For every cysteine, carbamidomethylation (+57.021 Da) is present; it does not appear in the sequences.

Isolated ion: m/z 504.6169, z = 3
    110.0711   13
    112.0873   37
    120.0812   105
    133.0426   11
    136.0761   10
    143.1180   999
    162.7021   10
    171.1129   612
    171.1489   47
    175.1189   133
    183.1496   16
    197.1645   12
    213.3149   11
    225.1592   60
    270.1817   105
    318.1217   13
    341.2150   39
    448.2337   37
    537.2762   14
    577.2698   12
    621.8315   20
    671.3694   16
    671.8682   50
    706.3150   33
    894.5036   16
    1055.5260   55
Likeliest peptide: AVVAVPLREELCR
Confidence: firm, 99%
Molecular formula: C65H114N20O19S; Precursor error: -0.1 ppm; Matched intensity: 85%; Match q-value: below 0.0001; Order not fixed by the main ion series: A1-V2, V5-R8, L11-C12
Ion assignments:
175.1189: y1
448.2337: y3
577.2698: y4
706.3150: y5
621.8315: y10++
671.3694: y11++
171.1129: b2
270.1817: b3
341.2150: b4
318.1217: y2-NH3
1055.5260: y8-NH3
143.1180: a2
112.0873: imm. R-NH3
133.0426: imm. C(cam)

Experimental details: The material is from Microbacterium sp. Sample conditions: strain: HG3. The digest was prepared with trypsin. The spectra were recorded on Q Exactive HF.